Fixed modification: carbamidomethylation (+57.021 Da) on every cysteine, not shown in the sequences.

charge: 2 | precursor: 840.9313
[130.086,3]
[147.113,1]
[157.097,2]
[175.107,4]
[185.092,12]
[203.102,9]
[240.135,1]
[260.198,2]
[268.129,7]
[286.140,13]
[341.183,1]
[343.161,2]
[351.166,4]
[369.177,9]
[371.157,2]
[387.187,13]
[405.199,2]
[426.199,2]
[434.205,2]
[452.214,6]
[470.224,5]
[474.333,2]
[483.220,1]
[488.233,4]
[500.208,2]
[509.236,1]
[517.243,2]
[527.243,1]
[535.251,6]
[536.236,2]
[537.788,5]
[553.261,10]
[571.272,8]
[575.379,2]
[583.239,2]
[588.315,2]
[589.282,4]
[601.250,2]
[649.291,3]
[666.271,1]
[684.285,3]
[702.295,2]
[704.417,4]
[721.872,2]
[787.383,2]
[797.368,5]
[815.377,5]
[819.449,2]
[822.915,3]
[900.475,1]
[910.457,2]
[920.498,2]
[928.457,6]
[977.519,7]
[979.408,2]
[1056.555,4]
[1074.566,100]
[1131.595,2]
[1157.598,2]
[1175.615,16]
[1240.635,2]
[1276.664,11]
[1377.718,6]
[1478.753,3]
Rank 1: TTTTTTPGTDETTLLK, 99%
Modifications: none; Molecular formula: C70H121N17O30; Mass error: +0.9 ppm; Organism: Sordaria macrospora; Observed mass: 1679.848 Da
Explained peaks: {"130.086": "y1-NH3+", "147.113": "y1+", "175.107": "a2+", "185.092": "b2-H2O+", "203.102": "b2+", "260.198": "y2+", "286.140": "b3-H2O+", "371.157": "internal PGTD", "387.187": "b4-H2O+", "405.199": "b4+", "474.333": "y4+", "488.233": "b5-H2O+", "537.788": "y10++", "575.379": "y5+", "588.315": "y11++", "589.282": "b6-H2O+", "601.250": "internal PGTDET", "704.417": "y6+", "819.449": "y7+", "920.498": "y8+", "977.519": "y9+", "1056.555": "y10-H2O+", "1074.566": "y10+", "1157.598": "y11-H2O+", "1175.615": "y11+", "1276.664": "y12+", "1377.718": "y13+", "1478.753": "y14+"}

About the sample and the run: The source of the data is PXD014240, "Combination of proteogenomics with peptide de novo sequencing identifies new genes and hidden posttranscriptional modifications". The sample was obtained from Sordaria macrospora. Sample details: strain: R19027 (wild type); genotype: wild type; genome: PRJNA391581; material: mycelium; time: 7 days; medium: BMM liquid medium; method: trypsin digestion, pH 8. The digest was prepared with trypsin.